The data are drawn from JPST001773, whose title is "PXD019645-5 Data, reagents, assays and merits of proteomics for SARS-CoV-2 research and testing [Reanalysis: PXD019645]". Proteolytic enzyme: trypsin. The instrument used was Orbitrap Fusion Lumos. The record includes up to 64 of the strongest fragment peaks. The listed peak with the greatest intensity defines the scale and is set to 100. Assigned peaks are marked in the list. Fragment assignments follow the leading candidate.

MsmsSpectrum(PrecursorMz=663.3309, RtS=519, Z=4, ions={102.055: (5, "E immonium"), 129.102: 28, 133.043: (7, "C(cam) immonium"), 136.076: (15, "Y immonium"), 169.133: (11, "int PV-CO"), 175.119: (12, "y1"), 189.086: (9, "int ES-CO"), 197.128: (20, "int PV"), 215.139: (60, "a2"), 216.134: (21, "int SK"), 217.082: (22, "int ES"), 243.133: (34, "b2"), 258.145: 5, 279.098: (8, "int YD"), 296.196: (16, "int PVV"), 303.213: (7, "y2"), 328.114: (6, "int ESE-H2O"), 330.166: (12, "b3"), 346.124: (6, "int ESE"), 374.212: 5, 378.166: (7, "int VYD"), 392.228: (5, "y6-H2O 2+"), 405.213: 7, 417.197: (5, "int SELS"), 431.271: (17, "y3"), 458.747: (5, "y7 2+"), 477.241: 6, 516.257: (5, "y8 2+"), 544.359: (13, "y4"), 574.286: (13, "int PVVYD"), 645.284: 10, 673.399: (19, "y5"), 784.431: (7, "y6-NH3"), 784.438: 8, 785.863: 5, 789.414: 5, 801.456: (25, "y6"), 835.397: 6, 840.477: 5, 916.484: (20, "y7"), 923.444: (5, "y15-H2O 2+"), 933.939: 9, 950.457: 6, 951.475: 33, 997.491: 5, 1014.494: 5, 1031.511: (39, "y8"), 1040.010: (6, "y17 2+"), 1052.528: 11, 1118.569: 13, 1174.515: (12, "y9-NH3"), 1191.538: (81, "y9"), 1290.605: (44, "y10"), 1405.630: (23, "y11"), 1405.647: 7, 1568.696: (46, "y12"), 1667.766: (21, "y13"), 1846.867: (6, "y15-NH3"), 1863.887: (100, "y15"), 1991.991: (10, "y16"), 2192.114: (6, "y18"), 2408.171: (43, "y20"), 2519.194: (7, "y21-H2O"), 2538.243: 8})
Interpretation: IESELSKPVVYDVC[Carbamidomethyl]DDQEIQKR
Chance of being right: 99%
Mods: carbamidomethylation on C14
Chemical formula: C113H184N30O41S
Precursor mass error: -0.4 ppm
Bond coverage: 19 of 21
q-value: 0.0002
Observed mass: 2649.294 Da
Residues the ladder does not order: I1-E2, P8-V9